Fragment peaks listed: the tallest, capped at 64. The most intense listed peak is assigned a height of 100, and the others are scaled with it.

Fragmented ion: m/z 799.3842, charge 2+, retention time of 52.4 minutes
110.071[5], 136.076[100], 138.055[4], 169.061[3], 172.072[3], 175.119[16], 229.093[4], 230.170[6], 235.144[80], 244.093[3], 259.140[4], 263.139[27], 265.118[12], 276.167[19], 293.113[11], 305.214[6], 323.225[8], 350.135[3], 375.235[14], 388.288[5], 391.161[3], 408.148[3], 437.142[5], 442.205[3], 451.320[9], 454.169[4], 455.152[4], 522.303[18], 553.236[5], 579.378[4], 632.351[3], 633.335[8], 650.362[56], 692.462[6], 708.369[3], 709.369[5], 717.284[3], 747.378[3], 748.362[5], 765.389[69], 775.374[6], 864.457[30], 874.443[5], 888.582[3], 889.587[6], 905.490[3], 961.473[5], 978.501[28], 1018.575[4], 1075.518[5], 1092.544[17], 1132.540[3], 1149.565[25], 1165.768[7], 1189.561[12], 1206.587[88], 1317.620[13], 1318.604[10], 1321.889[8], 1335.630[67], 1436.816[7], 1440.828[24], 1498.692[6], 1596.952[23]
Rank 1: VYEGGNNVDQFVTR [near certain, 99%]
Elemental formula: C69H104N20O24
Precursor error: +0.4 ppm
Bonds covered: 13 of 13
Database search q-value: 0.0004
Protein: N-terminal EF-hand calcium-binding protein 2 (Necab2, F1LQY6)
Observed mass: 1596.754 Da
Residues the ladder does not order: none
Explained peaks: immonium Y 136.076 | y11 1206.587 | a2 235.144 | y6 765.389 | y12 1335.630 | y5 650.362 | y7 864.457 | y8 978.501 | b2 263.139 | y10 1149.565 | y2 276.167 | y4 522.303 | y9 1092.544 | y1 175.119 | y3 375.235 | y12-H2O 1317.620 | y11-NH3 1189.561 | internal YE-CO 265.118 | internal YE 293.113 | y12-NH3 1318.604 | y5-NH3 633.335 | y13 1498.692 | y8-NH3 961.473 | y6-NH3 748.362 | y9-NH3 1075.518 | y2-NH3 259.140 | internal NN 229.093 | internal DQF 391.161 | y5-H2O 632.351 | internal DQ 244.093 | internal YEG 350.135 | y6-H2O 747.378 | y10-NH3 1132.540 | internal GN 172.072 | b7-NH3 717.284

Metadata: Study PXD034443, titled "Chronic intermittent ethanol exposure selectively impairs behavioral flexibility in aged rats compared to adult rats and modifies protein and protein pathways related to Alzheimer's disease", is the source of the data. Source species: Rattus norvegicus. Sample conditions: material: hippocampus; time: young adult (8 weeks old at start); tmt mix: ethanol gavage and water gavage rats; fraction: 5. Protease used: trypsin. For these measurements the instrument was Q Exactive HF.